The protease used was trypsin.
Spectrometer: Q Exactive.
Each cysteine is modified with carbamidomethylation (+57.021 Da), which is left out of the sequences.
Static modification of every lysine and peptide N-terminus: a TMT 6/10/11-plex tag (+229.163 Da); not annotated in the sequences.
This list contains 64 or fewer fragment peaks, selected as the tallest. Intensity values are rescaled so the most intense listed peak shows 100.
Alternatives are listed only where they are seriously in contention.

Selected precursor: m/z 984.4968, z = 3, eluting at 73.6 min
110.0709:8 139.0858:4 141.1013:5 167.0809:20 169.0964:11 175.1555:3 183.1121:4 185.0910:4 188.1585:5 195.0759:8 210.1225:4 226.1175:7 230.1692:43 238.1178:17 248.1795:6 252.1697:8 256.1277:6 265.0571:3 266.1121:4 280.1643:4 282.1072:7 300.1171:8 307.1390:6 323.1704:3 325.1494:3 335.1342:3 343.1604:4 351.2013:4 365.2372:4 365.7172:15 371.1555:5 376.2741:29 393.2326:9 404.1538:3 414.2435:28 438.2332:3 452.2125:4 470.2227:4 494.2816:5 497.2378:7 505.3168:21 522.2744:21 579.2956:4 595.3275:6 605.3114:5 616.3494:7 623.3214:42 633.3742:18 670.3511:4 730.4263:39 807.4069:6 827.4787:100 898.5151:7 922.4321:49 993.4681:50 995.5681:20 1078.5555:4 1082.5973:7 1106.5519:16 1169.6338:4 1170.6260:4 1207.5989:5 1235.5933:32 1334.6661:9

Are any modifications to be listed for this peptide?
Yes, phosphorylation on S12.

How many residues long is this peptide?
23 residues.

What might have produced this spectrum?
YETPSDAIEVIS(ph)PASSPAPPQEK (confidence 0.95)

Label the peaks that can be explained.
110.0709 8 unknown
139.0858 4 unknown
141.1013 5 internal PA-CO
167.0809 20 internal PS-H2O
169.0964 11 internal PA
175.1555 3 unknown
183.1121 4 unknown
185.0910 4 internal PS
188.1585 5 unknown
195.0759 8 unknown
210.1225 4 unknown
226.1175 7 internal PQ
230.1692 43 intact tag
238.1178 17 internal PAS-H2O
248.1795 6 unknown
252.1697 8 unknown
256.1277 6 internal PAS
265.0571 3 internal S(ph)P
266.1121 4 unknown
280.1643 4 unknown
282.1072 7 internal PSD-H2O
300.1171 8 internal PSD
307.1390 6 unknown
323.1704 3 internal PPQ
325.1494 3 unknown
335.1342 3 unknown
343.1604 4 internal PASS
351.2013 4 unknown
365.2372 4 a1
365.7172 15 y4²⁺
371.1555 5 internal PSDA
376.2741 29 y1
393.2326 9 b1
404.1538 3 unknown
414.2435 28 y5²⁺
438.2332 3 unknown
452.2125 4 internal PPQE
470.2227 4 unknown
494.2816 5 a2
497.2378 7 unknown
505.3168 21 y2
522.2744 21 b2
579.2956 4 unknown
595.3275 6 a3
605.3114 5 b3-H2O
616.3494 7 y3-NH3
623.3214 42 b3
633.3742 18 y3
670.3511 4 unknown
730.4263 39 y4
807.4069 6 b5
827.4787 100 y5
898.5151 7 y6
922.4321 49 b6
993.4681 50 b7
995.5681 20 y7
1078.5555 4 a8
1082.5973 7 y8
1106.5519 16 b8
1169.6338 4 y9
1170.6260 4 unknown
1207.5989 5 a9
1235.5933 32 b9
1334.6661 9 b10

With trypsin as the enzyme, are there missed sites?
No site was missed.

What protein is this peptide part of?
Nuclear receptor corepressor 1 (NCOR1, O75376), residues 1966 to 1988.

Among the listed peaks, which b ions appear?
b1, b2, b3, b5, b6, b7, b8, b9 and b10.

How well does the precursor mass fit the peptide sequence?
Computed m/z 984.4946, giving +2.3 ppm error.